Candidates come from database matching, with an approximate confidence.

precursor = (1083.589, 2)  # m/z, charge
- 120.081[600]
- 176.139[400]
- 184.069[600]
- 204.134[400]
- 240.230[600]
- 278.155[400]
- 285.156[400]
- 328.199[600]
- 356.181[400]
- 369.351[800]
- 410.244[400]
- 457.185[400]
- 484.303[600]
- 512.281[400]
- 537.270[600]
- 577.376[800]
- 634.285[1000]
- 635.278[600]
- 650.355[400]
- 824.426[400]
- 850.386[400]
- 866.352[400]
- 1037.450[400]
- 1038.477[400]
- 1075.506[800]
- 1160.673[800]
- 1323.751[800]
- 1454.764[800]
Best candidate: GVAGAGVISMYDQLQVILFGK (fairly high, 90%)
Modifications: none
Precursor neutral mass: 2165.163 Da
Annotation:
- 204.13: y2
- 577.38: y5
- 1160.67: y10
- 1323.75: y11
- 1454.76: y12
- 285.16: b4
- 512.28: b7
- 120.08: imm. F

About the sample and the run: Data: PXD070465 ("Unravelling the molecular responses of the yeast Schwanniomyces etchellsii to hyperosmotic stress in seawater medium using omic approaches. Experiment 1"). Experimental condition: organism: Schwanniomyces etchellsii; strain: CECT 11406; material: yeast cells. The digesting enzyme was trypsin. Tandem mass spectra were obtained on TripleTOF 6600+.